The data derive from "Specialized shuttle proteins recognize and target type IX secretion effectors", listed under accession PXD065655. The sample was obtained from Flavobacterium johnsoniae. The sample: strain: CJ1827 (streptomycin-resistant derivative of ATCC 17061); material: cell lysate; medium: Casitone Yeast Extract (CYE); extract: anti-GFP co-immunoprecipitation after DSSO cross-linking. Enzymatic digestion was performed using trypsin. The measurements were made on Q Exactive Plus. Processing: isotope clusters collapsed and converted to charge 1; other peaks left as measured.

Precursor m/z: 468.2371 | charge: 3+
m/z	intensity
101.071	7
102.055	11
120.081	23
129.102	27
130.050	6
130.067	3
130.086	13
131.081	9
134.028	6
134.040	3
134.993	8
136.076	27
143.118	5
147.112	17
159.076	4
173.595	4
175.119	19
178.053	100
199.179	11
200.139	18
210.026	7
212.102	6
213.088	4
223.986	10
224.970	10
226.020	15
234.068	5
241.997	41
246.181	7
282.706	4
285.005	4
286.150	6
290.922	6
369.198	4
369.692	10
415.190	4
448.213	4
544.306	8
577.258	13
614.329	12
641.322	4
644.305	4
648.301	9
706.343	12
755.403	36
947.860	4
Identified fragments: {"y1 +K": 147.112, "y2 +V": 246.181, "y5 +SPN": 544.306, "y7 +PN": 755.403, "b4": 448.213, "b5 +E": 577.258, "b6 +A": 648.301, "y1-H2O": 129.102, "y1-NH3": 130.086, "y6-NH3": 641.322, "y7-H2O(2+)": 369.198, "y7-NH3(2+)": 369.692, "immonium E": 102.055, "immonium F": 120.081}
Best hit: KN(+0.98)GFEAPNSPNVK
Confidence: good, 95%
Lower-ranked matches: none in contention
Modified residues: deamidation on N2
Chemical formula: C61H95N17O21
Monoisotopic mass: 1401.6888 Da
Precursor mass error: +0.4 ppm
Explained intensity: 33%
Backbone bonds with an ion: 6 of 12
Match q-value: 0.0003
Protein: Uncharacterized protein (SAMN05444388_103183, A0A1M5KRD3)
Organism: Flavobacterium johnsoniae